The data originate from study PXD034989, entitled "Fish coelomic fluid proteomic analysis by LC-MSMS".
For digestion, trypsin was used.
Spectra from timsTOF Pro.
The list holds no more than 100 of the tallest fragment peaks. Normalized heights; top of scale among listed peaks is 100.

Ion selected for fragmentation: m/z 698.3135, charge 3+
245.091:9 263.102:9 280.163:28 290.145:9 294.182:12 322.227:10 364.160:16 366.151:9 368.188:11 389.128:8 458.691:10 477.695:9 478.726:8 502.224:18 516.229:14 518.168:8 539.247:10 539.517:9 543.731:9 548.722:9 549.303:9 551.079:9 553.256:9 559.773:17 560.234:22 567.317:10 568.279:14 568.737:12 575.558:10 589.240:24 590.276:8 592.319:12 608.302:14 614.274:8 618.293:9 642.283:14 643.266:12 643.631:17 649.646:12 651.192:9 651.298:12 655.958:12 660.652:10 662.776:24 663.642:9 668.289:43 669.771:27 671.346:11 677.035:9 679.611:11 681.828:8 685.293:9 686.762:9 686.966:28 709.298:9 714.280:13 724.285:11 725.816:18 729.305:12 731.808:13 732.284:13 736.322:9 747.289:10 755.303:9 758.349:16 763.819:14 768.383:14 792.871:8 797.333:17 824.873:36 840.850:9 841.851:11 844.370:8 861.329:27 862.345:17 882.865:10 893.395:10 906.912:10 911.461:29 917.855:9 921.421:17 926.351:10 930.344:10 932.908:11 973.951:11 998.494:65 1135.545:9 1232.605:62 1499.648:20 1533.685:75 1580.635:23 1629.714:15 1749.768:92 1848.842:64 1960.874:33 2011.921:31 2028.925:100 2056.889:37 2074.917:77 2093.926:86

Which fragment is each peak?
294.182 y2+
567.317 y5+
911.461 y8+
998.494 y9+
1135.545 y10+
568.279 y10++
1232.605 y11+
1533.685 y14+
824.873 y15++
1749.768 y16+
1848.842 y17+
245.091 b2+
560.234 b5+
732.284 b7+
861.329 b8+
763.819 b14++
549.303 y5-H2O+
368.188 y6-H2O++
559.773 y10-NH3++
608.302 y11-NH3++
758.349 y14-H2O++
280.163 b3-CH4SO+
668.289 b7-CH4SO+
714.280 b7-H2O+
797.333 b8-CH4SO+
840.850 b16-H2O++
364.160 int EPH
389.128 int TDGD

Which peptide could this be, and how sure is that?
#1 M[Oxidation]PVTDGDEPHSSAWATTFK (0.99)

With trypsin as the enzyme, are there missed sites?
Missed cleavages: none.